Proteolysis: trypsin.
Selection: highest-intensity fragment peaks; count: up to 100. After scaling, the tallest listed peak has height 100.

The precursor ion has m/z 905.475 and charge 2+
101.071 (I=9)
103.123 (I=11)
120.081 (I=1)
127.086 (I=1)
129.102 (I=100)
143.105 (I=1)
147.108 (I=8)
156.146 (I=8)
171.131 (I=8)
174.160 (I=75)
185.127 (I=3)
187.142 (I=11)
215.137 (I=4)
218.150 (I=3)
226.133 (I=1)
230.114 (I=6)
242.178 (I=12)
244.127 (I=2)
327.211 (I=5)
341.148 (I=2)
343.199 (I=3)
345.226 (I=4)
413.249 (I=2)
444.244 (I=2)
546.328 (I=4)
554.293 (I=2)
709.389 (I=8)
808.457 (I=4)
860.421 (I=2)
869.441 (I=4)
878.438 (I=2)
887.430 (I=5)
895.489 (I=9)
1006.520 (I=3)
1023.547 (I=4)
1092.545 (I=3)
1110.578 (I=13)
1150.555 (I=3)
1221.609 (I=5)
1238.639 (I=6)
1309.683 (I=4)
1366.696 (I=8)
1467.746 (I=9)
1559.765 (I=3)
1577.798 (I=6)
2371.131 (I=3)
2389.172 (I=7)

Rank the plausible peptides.
TLQTGAQSQSVYNTLAK, probability 0.99

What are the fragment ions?
- 101.071: imm. Q
- 129.102: y1-H2O
- 187.142: a2
- 215.137: b2
- 218.150: y2
- 230.114: int. TGA
- 343.199: b3
- 444.244: b4
- 546.328: y5
- 554.293: b6-H2O
- 709.389: y6
- 808.457: y7
- 895.489: y8
- 1006.520: y9-NH3
- 1023.547: y9
- 1110.578: y10
- 1221.609: y11-NH3
- 1238.639: y11
- 1309.683: y12
- 1366.696: y13
- 1467.746: y14
- 1577.798: y15-H2O